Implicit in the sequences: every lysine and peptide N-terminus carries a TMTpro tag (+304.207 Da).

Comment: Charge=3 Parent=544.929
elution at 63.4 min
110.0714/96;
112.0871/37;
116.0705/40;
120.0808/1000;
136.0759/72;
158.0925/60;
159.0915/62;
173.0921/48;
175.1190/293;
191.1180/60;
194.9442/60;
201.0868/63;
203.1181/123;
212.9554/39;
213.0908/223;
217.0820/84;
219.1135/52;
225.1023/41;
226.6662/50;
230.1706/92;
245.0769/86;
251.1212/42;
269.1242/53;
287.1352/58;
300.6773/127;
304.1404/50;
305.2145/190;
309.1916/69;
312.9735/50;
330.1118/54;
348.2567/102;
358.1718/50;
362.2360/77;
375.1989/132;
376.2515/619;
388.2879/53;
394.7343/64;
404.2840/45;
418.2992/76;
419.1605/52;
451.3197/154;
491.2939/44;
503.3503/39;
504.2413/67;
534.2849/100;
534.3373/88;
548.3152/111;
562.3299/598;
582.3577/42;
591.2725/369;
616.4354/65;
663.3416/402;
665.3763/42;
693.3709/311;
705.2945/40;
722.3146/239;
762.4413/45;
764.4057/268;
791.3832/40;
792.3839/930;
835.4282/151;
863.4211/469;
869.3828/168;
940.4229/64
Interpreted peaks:
* 175.12 = y1
* 375.20 = y3
* 504.24 = y4
* 591.27 = y5
* 722.31 = y6
* 869.38 = y7
* 940.42 = y8
* 376.25 = b1
* 562.33 = b2
* 693.37 = b3
* 764.41 = b4
* 158.09 = y1-NH3
* 287.14 = y2-NH3
* 358.17 = y3-NH3
* 348.26 = a1
* 534.34 = a2
* 665.38 = a3
* 173.09 = internal EA-CO
* 191.12 = internal AF-CO
* 201.09 = internal EA
* 217.08 = internal SE
* 219.11 = internal AF
* 419.16 = internal MSEA
* 112.09 = immonium R-NH3
* 120.08 = immonium F
* 159.09 = immonium W
* 305.21 = intact tag
Call: AWMAFMSEAER
Confidence in the match: 99%
Mods: only the fixed ones
Elemental formula: C66[13C]7H110N16[15N]2O20S2
Calculated mass: 1631.7761 Da
Cleavages seen: 9 of 10
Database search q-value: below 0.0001
From protein: Protein kinase C and casein kinase substrate in neurons protein 2 (PACSIN2, Q9UNF0)
Residues: 82-92

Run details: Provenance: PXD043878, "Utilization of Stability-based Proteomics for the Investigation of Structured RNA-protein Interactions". The sample material stems from Homo sapiens. Sample conditions: strain: LNCaP; material: nuclear lysate. Proteins were proteolysed with trypsin. How were the spectra acquired? On Orbitrap Exploris 480, using HCD.